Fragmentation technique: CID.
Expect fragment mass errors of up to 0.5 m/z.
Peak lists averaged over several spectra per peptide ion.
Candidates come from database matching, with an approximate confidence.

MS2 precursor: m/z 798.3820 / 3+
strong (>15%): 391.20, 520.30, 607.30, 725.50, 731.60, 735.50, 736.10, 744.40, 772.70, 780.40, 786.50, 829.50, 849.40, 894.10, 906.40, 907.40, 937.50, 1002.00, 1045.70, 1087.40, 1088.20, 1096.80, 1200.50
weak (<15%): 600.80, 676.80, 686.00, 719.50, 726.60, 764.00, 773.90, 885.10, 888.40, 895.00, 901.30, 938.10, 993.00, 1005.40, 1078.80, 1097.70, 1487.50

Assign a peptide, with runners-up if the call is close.
NSPSASDIESVLSTVGIESESER
Estimated confidence: high, 99%

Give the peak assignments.
y3 at 391.20 | y4 at 520.30 | y5 at 607.30 | y6 at 736.10 | y7 at 849.40 | y8 at 906.40 | y9 at 1005.40 | y21++ at 1096.80 | b9 at 901.30 | b11 at 1087.40 | b12 at 1200.50 | b12++ at 600.80 | b15 at 1487.50 | b17++ at 829.50 | b18++ at 894.10 | b19++ at 937.50 | b20++ at 1002.00 | b21++ at 1045.70 | y8-H2O at 888.40 | b14-H2O++ at 686.00 | b15-H2O++ at 735.50 | b16-H2O++ at 764.00 | b18-H2O++ at 885.10 | b20-H2O++ at 993.00 | b15++ or a8 at 744.40 | y8 isotope at 907.40

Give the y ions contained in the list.
y3, y4, y5, y6, y7, y8, y9 and y21.

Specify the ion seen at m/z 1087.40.
Peak at m/z 1087.40, assigned b11: the first 11 residues (NSPSASDIESV), charge 1+.